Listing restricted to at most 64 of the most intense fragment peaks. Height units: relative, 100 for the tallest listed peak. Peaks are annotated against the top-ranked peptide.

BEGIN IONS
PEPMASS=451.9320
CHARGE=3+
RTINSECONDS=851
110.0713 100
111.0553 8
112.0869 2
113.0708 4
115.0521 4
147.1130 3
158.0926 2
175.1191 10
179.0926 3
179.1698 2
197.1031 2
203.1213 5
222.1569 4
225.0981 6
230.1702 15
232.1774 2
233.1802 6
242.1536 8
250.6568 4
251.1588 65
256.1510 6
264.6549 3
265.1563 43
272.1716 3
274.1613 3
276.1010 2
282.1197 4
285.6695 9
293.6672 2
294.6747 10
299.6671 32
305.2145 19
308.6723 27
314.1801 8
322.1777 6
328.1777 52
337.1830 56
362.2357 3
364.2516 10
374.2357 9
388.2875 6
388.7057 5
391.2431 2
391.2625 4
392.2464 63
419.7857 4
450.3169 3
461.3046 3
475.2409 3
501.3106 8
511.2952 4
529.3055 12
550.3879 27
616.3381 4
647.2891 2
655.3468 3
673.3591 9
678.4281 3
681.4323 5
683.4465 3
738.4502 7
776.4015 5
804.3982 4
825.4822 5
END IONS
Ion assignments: 550.3879 = y_2, 681.4323 = y_3, 738.4502 = y_4, 825.4822 = y_5, 392.2464 = b_1, 529.3055 = b_2, 265.1563 = b_2(2+), 616.3381 = b_3, 308.6723 = b_3(2+), 673.3591 = b_4, 337.1830 = b_4(2+), 804.3982 = b_5, 511.2952 = b_2-H2O, 256.1510 = b_2-H2O(2+), 299.6671 = b_3-H2O(2+), 655.3468 = b_4-H2O, 328.1777 = b_4-H2O(2+), 364.2516 = a_1, 501.3106 = a_2, 776.4015 = a_5, 197.1031 = HS-CO internal, 225.0981 = HS internal, 276.1010 = SGM internal, 282.1197 = HSG internal, 110.0713 = imm(H), 305.2145 = whole tag
Proposed peptide: [+304.2071]-SHSGMVK[+304.2071]
Certainty: 0.99
Other possibilities: none found
Molecular formula: C46[13C]14H102N12[15N]4O16S | Theoretical neutral mass: 1352.7732 Da | Precursor error: +0.8 ppm | Intensity explained: 68% | Cleavages seen: 5 of 6 | Protein: Golgi-resident adenosine 3',5'-bisphosphate 3'-phosphatase (BPNT2, Q9NX62) | Location: 244-250 | Species: Homo sapiens | Neutral mass: 1352.774 Da

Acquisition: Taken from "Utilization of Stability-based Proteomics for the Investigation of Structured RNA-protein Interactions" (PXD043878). The specimen is from Homo sapiens. Experimental condition: strain: LNCaP; material: nuclear lysate. The protease here was trypsin. Spectra from Orbitrap Exploris 480, fragmentation method HCD.